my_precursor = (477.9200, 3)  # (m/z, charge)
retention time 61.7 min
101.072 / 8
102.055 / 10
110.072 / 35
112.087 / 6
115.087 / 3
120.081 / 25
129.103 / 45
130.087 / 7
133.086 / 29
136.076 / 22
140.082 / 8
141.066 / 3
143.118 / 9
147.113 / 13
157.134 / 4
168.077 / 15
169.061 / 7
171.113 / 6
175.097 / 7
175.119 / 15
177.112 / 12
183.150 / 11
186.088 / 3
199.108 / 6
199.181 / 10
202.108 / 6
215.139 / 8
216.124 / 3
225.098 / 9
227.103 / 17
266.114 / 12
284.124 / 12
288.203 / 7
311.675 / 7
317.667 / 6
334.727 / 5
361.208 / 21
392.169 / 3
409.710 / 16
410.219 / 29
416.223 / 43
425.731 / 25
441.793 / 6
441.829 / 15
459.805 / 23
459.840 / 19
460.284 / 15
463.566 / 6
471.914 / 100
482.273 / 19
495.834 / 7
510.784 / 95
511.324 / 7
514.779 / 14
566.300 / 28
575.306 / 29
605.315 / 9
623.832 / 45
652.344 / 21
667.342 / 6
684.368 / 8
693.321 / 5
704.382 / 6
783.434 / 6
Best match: QGPEGLEVSFRGR (good, 90%)
Modified residues: none; Calculated mass: 1430.7266 Da; Explained intensity: 58%; Bond coverage: 9 of 12; From protein: Ribonuclease H2 subunit C (RNASEH2C, Q8TDP1); Location: 54-66; Neutral mass: 1430.738 Da; Order taken from the database: S9-G12
Matched peaks: {"471.914": "prec-H2O+++", "510.784": "y9++", "623.832": "y11++", "416.223": "y11+++", "575.306": "y10++", "566.300": "y10-H2O++", "120.081": "immonium F", "425.731": "y7++", "652.344": "y12++", "361.208": "y6++", "482.273": "y8++", "227.103": "int PE", "175.119": "y1+", "168.077": "b2-H2O+", "284.124": "int GPE", "266.114": "b3-NH3+", "102.055": "immonium E", "143.118": "int GL-CO", "605.315": "y5-NH3+", "101.072": "a1+", "169.061": "b2-NH3+", "311.675": "y5++", "112.087": "immonium R-NH3", "171.113": "int GL", "704.382": "y6-NH3+", "199.108": "int PE-CO", "693.321": "b7-H2O+", "186.088": "b2+"}

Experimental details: Derived from Homo sapiens. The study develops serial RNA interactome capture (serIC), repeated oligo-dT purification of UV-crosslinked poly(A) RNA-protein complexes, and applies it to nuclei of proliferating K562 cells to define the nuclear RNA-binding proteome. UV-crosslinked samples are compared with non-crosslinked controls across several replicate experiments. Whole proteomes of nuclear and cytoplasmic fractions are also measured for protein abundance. Experimental condition: strain: K562; material: cytoplasmic fraction; extract: total protein; method: nanoLC-MS/MS Q Exactive Plus, data-dependent. Enzymatic digestion was performed using trypsin. Precursor fragmentation: HCD.